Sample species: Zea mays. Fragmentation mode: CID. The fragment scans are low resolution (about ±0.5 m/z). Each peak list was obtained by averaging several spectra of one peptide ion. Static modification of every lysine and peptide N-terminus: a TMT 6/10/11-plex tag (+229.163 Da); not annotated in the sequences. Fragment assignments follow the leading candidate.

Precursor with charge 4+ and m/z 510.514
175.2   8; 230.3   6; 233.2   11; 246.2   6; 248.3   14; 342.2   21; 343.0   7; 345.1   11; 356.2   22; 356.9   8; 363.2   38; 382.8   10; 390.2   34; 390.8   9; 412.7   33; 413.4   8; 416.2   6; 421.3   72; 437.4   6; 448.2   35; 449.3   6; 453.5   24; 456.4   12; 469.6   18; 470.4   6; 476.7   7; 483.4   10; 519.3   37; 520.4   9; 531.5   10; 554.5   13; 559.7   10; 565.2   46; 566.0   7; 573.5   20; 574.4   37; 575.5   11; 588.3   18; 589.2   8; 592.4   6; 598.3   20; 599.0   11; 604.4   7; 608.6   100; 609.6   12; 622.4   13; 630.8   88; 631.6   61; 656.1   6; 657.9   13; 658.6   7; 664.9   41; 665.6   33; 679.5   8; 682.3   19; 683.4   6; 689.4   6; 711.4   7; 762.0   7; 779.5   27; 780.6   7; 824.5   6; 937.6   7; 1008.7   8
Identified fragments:
175.2 → y1 +R
448.2 → y4 +SAD
519.3 → y5 +A
682.3 → y6 +Y
779.5 → y7 +P
390.2 → y7++
608.6 → y11++
657.9 → y12++ +V
588.3 → b4
363.2 → b5++ +H
824.5 → b6 +V
412.7 → b6++
937.6 → b7 +I
469.6 → b7++
1008.7 → b8 +A
573.5 → b9++ +H
382.8 → b9+++
630.8 → b10++ +D
421.3 → b10+++
679.5 → b11++ +P
453.5 → b11+++
531.5 → b13+++ +YA
449.3 → y4 M+1
520.4 → y5 M+1
589.2 → b4 M+1
683.4 → y6 M+1
780.6 → y7 M+1
First choice: GLGMHVIAHDPYASADR
Match confidence: 99%
Chemical formula: C86[13C]4H140N25[15N]O26S
Calculated monoisotopic mass: 2038.0257 Da
Explained intensity: 56%